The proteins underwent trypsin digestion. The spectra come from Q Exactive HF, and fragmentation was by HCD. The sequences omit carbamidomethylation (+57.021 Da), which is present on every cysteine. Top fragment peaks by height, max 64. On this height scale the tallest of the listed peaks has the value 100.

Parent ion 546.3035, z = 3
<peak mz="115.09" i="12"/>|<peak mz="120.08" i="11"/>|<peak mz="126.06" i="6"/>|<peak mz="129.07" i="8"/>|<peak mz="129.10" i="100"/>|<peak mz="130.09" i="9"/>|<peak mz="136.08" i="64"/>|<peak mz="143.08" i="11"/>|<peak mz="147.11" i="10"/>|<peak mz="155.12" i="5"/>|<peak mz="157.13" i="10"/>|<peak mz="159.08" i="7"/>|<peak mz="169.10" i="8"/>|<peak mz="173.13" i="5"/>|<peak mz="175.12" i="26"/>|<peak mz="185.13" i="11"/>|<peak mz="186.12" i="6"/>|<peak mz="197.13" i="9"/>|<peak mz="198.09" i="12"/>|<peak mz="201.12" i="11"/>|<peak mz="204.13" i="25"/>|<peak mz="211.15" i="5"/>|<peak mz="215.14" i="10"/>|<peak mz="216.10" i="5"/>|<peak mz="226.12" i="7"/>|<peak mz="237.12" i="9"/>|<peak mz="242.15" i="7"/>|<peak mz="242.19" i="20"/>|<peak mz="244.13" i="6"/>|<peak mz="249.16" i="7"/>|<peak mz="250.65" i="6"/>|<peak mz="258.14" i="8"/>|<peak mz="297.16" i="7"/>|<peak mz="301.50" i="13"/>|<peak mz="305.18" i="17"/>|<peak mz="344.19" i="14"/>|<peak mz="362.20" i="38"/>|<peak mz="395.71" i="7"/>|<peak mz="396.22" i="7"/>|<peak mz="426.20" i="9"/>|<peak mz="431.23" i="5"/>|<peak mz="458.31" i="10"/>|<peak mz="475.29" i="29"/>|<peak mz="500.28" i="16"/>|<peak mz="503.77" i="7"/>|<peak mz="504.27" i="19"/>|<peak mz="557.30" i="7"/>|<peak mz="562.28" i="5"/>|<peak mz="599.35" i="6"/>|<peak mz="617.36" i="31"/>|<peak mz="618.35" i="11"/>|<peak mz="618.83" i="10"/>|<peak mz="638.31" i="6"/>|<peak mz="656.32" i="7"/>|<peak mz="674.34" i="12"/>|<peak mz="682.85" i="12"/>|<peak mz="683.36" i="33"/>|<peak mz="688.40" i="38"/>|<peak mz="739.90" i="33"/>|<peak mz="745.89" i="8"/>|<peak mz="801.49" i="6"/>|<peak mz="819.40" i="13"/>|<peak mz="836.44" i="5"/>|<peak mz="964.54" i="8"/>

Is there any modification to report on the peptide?
No, none to report.

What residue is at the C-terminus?
Lysine (K).

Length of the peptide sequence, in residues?
A total of 16 residues.

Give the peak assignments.
147.11 y1, 204.13 y2, 305.18 y3, 362.20 y4, 475.29 y5, 617.36 y7, 688.40 y8, 801.49 y9, 964.54 y10, 216.10 b2, 745.89 b15++, 129.10 y1-H2O, 130.09 y1-NH3, 186.12 y2-H2O, 344.19 y4-H2O, 599.35 y7-H2O, 198.09 b2-H2O, 426.20 b4-H2O, 656.32 b6-NH3, 819.40 b7-NH3, 242.15 internal ALG, 136.08 imm. Y

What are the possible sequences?
QSLDKTYLAAALGTGK - very strong, 99%

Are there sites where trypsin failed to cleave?
1 found, after K5.